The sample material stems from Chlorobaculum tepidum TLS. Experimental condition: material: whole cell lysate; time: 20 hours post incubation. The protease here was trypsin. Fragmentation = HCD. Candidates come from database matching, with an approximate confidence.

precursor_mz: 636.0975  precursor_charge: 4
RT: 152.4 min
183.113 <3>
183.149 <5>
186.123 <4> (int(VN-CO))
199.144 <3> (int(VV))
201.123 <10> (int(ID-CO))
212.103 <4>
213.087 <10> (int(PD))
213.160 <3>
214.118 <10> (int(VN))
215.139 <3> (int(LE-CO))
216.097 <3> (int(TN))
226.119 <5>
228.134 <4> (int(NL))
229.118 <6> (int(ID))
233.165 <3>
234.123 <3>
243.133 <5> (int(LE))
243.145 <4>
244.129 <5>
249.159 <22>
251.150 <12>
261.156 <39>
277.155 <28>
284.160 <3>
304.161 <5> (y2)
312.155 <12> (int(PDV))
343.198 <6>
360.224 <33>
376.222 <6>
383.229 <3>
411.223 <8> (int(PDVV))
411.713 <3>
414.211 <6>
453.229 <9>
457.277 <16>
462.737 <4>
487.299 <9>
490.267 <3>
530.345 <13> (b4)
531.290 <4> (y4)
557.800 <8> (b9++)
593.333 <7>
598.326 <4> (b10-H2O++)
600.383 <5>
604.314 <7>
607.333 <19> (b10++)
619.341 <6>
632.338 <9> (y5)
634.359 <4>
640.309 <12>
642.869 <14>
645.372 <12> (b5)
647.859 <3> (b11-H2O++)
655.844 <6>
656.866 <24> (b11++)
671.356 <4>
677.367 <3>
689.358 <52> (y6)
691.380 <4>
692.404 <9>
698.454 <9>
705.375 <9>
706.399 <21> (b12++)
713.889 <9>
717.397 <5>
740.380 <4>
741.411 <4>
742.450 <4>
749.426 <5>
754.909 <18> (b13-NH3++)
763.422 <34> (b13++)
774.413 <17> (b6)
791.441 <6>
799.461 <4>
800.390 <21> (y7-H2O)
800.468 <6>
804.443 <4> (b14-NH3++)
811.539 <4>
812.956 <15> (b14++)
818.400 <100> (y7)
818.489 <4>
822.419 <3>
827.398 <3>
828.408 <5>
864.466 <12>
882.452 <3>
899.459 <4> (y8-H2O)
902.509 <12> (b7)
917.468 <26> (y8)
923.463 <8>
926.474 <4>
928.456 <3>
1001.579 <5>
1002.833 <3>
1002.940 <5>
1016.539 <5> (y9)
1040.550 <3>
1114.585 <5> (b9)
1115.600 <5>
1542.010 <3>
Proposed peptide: RFIIDEKPDVVVNVVEGTNLER (confidence 0.99)
Modifications: none
Elemental formula: C112H185N31O36
Monoisotopic mass: 2540.3599 Da
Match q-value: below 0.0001
Protein match: Ferrous iron transport protein B (feoB-2, Q8KGB2)
Species: Chlorobaculum tepidum
Order not shown by the fragments: R1-I4, P8-D9, N19-L20, E21-R22
Probably mixed in: HLYPEVTTVFLM[Oxidation]PNVK (3+, m/z 635.34): b2 at 251.150; y3 at 360.224; b3 at 414.211; y4 at 457.277; y5 at 604.314; b5 at 640.309; y6 at 717.397; y7 at 864.466